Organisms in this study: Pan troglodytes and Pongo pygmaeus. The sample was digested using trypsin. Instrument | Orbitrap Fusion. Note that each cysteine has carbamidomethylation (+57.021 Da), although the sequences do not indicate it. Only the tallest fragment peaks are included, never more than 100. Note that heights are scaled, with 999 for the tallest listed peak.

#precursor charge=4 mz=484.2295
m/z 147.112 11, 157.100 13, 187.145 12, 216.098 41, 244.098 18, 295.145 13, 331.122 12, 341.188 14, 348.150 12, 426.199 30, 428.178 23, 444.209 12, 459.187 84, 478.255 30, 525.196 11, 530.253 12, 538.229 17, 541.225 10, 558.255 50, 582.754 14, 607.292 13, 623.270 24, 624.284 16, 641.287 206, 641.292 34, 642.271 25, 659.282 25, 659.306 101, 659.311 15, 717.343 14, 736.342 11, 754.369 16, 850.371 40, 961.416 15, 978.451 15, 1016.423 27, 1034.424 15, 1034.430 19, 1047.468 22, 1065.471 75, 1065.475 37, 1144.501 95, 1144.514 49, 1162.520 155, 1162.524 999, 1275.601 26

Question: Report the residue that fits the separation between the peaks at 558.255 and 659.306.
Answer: The spacing comes out at 101.051. That corresponds to threonine (T), residue mass 101.048.

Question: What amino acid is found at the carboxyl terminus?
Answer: Lysine, written K.

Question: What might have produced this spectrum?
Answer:
#1 SQDQVTIPSQDQEHGHK (confidence 0.99)

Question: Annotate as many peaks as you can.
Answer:
1162.524: y10
641.287: b6-H2O
659.306: b6
459.187: b4
1065.471: y9
558.255: b5
1144.514: y10-H2O
216.098: b2
850.371: y7
478.255: y4
1275.601: y11
642.271: b6-NH3
428.178: int PSQD
1047.468: y9-H2O
754.369: b7-H2O
978.451: y8
961.416: y8-NH3
341.188: y3
717.343: y6-H2O
607.292: y5
295.145: y5-H2O++
444.209: int DQVT
331.122: b3
530.253: a5
147.112: y1
541.225: b5-NH3

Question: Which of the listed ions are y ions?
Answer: y1, y3, y4, y5, y7, y8, y9, y10 and y11.

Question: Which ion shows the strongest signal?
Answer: m/z: 1162.524 | Ion: y10 | Description: the last 10 residues (PSQDQEHGHK), charge 1+